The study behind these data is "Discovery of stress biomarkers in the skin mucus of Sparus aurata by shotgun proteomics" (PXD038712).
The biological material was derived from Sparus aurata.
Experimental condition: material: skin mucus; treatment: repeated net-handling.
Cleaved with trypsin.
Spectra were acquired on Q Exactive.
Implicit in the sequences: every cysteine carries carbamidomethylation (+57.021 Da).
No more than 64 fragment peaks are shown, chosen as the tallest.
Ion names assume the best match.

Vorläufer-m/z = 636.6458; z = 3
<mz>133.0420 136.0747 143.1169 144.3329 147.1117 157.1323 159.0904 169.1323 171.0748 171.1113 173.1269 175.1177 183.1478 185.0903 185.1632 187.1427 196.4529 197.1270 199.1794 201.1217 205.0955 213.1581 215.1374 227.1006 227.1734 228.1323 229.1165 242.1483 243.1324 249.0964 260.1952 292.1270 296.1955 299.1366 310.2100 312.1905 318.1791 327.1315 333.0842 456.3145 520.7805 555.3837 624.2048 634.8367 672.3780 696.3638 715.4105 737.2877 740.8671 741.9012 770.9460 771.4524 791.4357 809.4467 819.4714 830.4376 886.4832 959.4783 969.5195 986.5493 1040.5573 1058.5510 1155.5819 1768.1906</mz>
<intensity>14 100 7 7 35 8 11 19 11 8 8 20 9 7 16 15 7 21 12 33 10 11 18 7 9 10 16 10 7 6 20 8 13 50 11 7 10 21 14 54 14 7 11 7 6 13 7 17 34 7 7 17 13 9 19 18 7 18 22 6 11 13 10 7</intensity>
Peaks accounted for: 133.0420 = imm C(cam); 136.0747 = imm Y; 147.1117 = y1; 260.1952 = y2; 296.1955 = internal VPV; 310.2100 = internal PVL; 333.0842 = b3; 456.3145 = y4; 555.3837 = y5; 624.2048 = b5; 715.4105 = y6; 737.2877 = b6; 830.4376 = y7; 959.4783 = y8; 1058.5510 = y9
Top hit: GDCYQILVEDCVPVLK - 0.99
Modifications: only the fixed ones | Molecular formula: C83H134N20O27S2 | Calculated monoisotopic mass: 1906.9169 Da | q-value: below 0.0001 | Protein match: Spermine synthase (SMS, A0A671TST9) | Protein positions: 243-258 | Residues the ladder does not order: G1-C3, Y4-Q5, P13-V14